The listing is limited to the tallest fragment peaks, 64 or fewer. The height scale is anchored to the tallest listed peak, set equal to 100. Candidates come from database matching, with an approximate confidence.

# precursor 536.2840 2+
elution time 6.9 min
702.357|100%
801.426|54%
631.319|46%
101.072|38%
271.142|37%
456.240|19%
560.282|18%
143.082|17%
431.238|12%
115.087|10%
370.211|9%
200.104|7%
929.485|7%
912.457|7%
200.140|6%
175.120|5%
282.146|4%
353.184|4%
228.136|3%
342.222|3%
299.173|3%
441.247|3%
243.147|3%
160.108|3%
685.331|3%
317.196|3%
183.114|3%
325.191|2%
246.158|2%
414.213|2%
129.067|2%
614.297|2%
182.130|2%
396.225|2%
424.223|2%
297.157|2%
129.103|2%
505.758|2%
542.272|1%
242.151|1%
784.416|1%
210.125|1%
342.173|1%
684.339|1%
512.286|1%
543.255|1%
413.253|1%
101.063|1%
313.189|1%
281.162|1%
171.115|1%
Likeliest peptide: AAQVAAENAAR (prob. 0.99)
Elemental formula: C43H74N16O16 | Theoretical neutral mass: 1070.5469 Da | Explained intensity: 93% | Bonds covered: 9 of 10 | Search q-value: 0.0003 | Precursor neutral mass: 1070.553 Da
Peak annotations:
- imm. Q, 101.072
- a2, 115.087
- b2, 143.082
- int VA, 171.115
- y1, 175.120
- int AQ, 200.104
- int QV-28, 200.140
- int QV, 228.136
- int VAA, 242.151
- a3, 243.147
- y2, 246.158
- b3, 271.142
- int AQV, 299.173
- y3, 317.196
- b4-17, 353.184
- b4, 370.211
- a5, 413.253
- y4-17, 414.213
- b5-17, 424.223
- y4, 431.238
- b5, 441.247
- y9-18^2, 456.240
- b6, 512.286
- y5-18, 542.272
- y5-17, 543.255
- y5, 560.282
- y6-17, 614.297
- y6, 631.319
- y7-17, 685.331
- y7, 702.357
- y8, 801.426
- y9-17, 912.457
- y9, 929.485

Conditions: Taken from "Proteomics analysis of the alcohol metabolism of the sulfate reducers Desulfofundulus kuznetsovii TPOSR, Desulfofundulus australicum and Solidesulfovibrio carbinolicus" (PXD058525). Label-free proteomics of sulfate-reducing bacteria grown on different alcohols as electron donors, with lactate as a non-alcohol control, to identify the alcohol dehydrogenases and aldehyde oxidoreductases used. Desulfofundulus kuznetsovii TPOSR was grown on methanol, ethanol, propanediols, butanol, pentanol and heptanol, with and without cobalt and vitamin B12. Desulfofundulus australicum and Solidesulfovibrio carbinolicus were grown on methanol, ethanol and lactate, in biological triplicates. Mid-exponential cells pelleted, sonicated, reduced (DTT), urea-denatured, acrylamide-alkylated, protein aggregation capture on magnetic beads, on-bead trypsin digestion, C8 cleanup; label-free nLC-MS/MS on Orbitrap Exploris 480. Sample details: material: cells; genotype: wild type; treatment: electron donor: ethanol; dose: 20 mM; medium: sulfate basal medium with cobalt and vitamin B12; time: mid-exponential phase. Cleavage enzyme: trypsin. Fragmentation by HCD; spectra measured on Orbitrap Exploris 480.